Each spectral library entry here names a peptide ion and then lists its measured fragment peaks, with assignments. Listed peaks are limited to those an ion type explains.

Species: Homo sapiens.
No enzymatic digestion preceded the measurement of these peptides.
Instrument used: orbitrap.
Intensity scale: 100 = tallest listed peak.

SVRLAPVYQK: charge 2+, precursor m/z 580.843
1160.680 → 100 [p]
723.451 → 26 [b7]
886.513 → 23 [b8]
136.076 → 15 [imm. Y]
129.103 → 14 [y1-H2O]
1014.570 → 13 [b9]
147.113 → 10 [y1]
624.383 → 9 [b6]
527.331 → 9 [b5]
84.082 → 9 [imm. K-NH3]
258.145 → 9 [y2-NH3]
695.457 → 6 [a7]
101.072 → 5 [imm. Q]
86.097 → 5 [imm. L/I]
84.045 → 4 [imm. Q-NH3]
858.516 → 4 [a8]
438.235 → 3 [y3]
159.113 → 2 [a2]
130.086 → 2 [y1-NH3]
275.172 → 2 [y2]
257.162 → 2 [y2-H2O]
Probability correct: 0.99